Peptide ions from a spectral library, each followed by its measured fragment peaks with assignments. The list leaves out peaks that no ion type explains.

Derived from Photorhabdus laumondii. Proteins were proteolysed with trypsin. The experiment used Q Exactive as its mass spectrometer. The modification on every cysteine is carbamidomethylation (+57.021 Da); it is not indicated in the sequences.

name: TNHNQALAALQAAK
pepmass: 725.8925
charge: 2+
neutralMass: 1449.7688
peakList:
  101.07: 124  # imm(Q)
  110.07: 630  # imm(H)
  129.10: 292  # y1-18
  130.09: 174  # y1-17
  147.11: 344  # y1
  218.15: 366  # y2
  252.11: 265  # int. NH
  289.19: 393  # y3
  335.15: 236  # b3-18
  336.13: 147  # b3-17
  353.16: 601  # b3
  400.22: 122  # y4-17
  417.25: 251  # y4
  452.72: 111  # b9-17^2+
  461.23: 161  # b9^2+
  467.20: 259  # b4
  517.77: 105  # b10^2+
  530.33: 191  # y5
  595.26: 229  # b5
  601.37: 225  # y6
  609.84: 141  # y12-17^2+
  618.35: 999  # y12^2+
  666.29: 184  # b6
  672.41: 358  # y7
  675.37: 128  # y13^2+
  716.89: 152  # precursor-18^2+
  717.38: 699  # precursor-17^2+
  779.38: 196  # b7
  785.49: 335  # y8
  850.42: 193  # b8
  856.53: 421  # y9
  904.43: 122  # b9-17
  921.46: 357  # b9
  967.57: 126  # y10-17
  984.58: 340  # y10
  1034.54: 152  # b10
  1098.63: 565  # y11
P(correct): 0.99

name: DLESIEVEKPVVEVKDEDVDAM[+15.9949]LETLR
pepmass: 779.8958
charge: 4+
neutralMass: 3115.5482
peakList:
  229.12: 915  # b2
  243.13: 168  # int. LE
  330.17: 187  # a3
  358.16: 327  # b3
  389.25: 366  # y3
  425.24: 131  # int. PVVE
  427.18: 329  # b4-18
  445.19: 204  # b4
  518.29: 791  # y4
  540.27: 238  # b5-18
  558.28: 142  # b5
  631.38: 999  # y5
  687.32: 152  # b6
  785.45: 132  # y7-64
  849.45: 354  # y7
  853.77: 139  # y22^3+
  920.48: 252  # y24^3+
  963.50: 340  # y25^3+
  1005.53: 173  # y18-64^2+
  1025.52: 128  # b9-18
  1027.52: 193  # b18^2+
  1037.52: 410  # y18^2+
  1063.54: 165  # y9
  1134.57: 310  # b20^2+
  1239.65: 124  # b11
  1422.65: 226  # y12
P(correct): 0.99

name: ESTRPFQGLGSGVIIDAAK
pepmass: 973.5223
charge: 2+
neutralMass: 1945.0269
peakList:
  147.11: 537  # y1
  200.14: 152  # y2-18
  218.15: 608  # y2
  289.19: 999  # y3
  300.16: 115  # int. IDA
  342.20: 150  # int. IID
  404.21: 705  # y4
  474.23: 318  # b4
  517.30: 506  # y5
  600.30: 271  # b12-18^2+
  609.30: 320  # b12^2+
  630.38: 235  # y6
  649.83: 117  # b13-18^2+
  658.83: 569  # b13^2+
  715.38: 271  # b14^2+
  829.43: 160  # b16^2+
  846.41: 152  # b7
  909.00: 161  # y18^2+
  930.53: 136  # y10
  964.52: 623  # precursor-18^2+
  965.02: 815  # precursor-18^2+ isotope
  1016.52: 248  # b9
  1073.54: 148  # b10
  1160.57: 118  # b11
  1217.59: 231  # b12
  1288.67: 132  # a13
  1316.66: 530  # b13
  1401.75: 156  # a14
  1429.75: 510  # b14
  1472.81: 182  # y15
  1514.84: 153  # a15
  1542.83: 309  # b15
  1657.86: 683  # b16
  1728.89: 223  # b17
  1799.93: 241  # b18
P(correct): 0.99

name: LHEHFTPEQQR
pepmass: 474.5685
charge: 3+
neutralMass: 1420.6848
peakList:
  101.07: 57  # imm(Q)
  102.06: 61  # imm(E)
  110.07: 290  # imm(H)
  120.08: 615  # imm(F)
  175.12: 162  # y1
  199.11: 59  # int. TP
  251.15: 169  # b2
  267.11: 144  # int. HE
  329.17: 421  # y5^2+
  332.66: 131  # b5^2+
  374.18: 74  # b6-18^2+
  380.19: 82  # b3
  383.19: 161  # b6^2+
  489.26: 73  # a4
  517.25: 303  # b4
  560.28: 194  # y4
  640.31: 61  # y5-17
  657.33: 999  # y5
  664.32: 72  # b5
  758.38: 100  # y6
  905.44: 58  # y7
P(correct): 0.99